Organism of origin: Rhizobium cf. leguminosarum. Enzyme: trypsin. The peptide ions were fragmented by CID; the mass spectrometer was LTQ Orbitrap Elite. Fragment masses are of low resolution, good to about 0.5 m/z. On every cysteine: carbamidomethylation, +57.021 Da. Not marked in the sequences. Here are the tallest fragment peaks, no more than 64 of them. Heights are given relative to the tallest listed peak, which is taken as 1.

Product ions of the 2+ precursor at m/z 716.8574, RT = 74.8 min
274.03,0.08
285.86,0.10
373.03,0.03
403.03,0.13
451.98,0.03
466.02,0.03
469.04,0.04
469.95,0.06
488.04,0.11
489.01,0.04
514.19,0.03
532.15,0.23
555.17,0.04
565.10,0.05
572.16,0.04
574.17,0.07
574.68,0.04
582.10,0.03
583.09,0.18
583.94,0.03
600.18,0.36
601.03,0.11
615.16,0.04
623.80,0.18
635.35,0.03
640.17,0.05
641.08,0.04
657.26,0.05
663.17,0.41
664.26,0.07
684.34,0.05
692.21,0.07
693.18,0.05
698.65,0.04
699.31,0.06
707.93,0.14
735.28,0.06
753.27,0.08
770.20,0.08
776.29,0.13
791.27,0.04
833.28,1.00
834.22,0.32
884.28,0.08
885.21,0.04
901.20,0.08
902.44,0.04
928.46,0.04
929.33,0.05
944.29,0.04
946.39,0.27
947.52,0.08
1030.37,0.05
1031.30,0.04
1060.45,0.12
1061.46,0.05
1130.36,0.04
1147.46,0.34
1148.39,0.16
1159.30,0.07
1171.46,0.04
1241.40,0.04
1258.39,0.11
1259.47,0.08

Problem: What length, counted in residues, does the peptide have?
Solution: Length: 13 residues.

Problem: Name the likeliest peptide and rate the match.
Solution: DAVSNLGLMEEVR [near certain, 99%]

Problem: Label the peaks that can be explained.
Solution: 274.03 [y2] | 285.86 [b3] | 373.03 [b4] | 403.03 [y3] | 469.04 [b5-H2O] | 514.19 [y4-H2O] | 532.15 [y4] | 572.16 [a6] | 574.17 [y10++] | 582.10 [b6-H2O] | 583.09 [b6-NH3] | 583.94 [b6-NH3 M+1] | 600.18 [b6] | 601.03 [b6 M+1] | 623.80 [y11++] | 640.17 [b7-NH3] | 657.26 [b7] | 663.17 [y5] | 664.26 [y5 M+1] | 707.93 [precursor-H2O++] | 753.27 [b8-NH3] | 770.20 [b8] | 776.29 [y6] | 833.28 [y7] | 834.22 [y7 M+1] | 884.28 [b9-NH3] | 885.21 [b9-NH3 M+1] | 901.20 [b9] | 929.33 [y8-NH3] | 946.39 [y8] | 947.52 [y8 M+1] | 1030.37 [b10] | 1031.30 [b10 M+1] | 1060.45 [y9] | 1061.46 [y9 M+1] | 1130.36 [y10-NH3] | 1147.46 [y10] | 1148.39 [y10 M+1] | 1159.30 [b11] | 1241.40 [b12-NH3] | 1258.39 [b12] | 1259.47 [b12 M+1]

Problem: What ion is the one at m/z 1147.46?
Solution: The m/z 1147.46 peak is y10, meaning the last 10 residues (SNLGLMEEVR), charge 1+.

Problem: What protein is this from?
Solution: Alpha-1,4 glucan phosphorylase (A4U53_05100, A0A179BHZ2, Rhizobium leguminosarum), residues 92 to 104 (shared; other genes: 8).

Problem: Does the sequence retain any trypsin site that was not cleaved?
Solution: No missed cleavages.